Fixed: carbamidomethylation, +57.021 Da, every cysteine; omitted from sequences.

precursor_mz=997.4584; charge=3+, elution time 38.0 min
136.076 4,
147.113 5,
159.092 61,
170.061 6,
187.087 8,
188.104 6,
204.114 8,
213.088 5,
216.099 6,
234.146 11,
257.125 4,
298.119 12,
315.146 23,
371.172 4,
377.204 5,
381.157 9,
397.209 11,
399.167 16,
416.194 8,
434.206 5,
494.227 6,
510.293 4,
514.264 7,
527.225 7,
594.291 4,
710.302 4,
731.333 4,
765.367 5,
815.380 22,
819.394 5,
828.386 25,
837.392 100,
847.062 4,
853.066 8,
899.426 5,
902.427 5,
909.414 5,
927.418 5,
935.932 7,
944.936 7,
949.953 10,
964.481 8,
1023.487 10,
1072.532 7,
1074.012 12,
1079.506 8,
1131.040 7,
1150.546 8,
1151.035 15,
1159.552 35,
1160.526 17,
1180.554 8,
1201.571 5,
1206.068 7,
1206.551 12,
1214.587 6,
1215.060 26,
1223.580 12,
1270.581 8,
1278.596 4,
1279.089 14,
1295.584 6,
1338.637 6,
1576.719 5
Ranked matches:
* ETWQQGNTFTCSVLHEGLHNHHTEK	0.99
Molecular formula: C128H188N40O42S
Calculated mass: 2989.3526 Da
Matched intensity: 48%
Cleavages seen: 15 of 24
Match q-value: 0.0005
Interpreted peaks:
imm(W): 159.092
y20++: 1159.552
y21-NH3++: 1215.060
internal-WQ: 315.146
b3-H2O+: 399.167
y20-NH3++: 1151.035
y22-NH3++: 1279.089
y18++: 1074.012
y21++: 1223.580
y17++: 1023.487
y16++: 949.953
y20-H2O++: 1150.546
internal-TWQ: 416.194
y4+: 514.264
b4-H2O+: 527.225
y9+: 1072.532
y19++: 1131.040
y11+: 1338.637
internal-NT-CO: 188.104
internal-NT: 216.099
y6+: 765.367
y10+: 1201.571
y1+: 147.113
y15++: 899.426
b2-H2O+: 213.088
y3+: 377.204
y7+: 902.427
internal-QQ: 257.125
y22-H2O++: 1278.596

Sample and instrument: Sample origin: Homo sapiens. Digestion: trypsin. Measured on Q Exactive (HCD).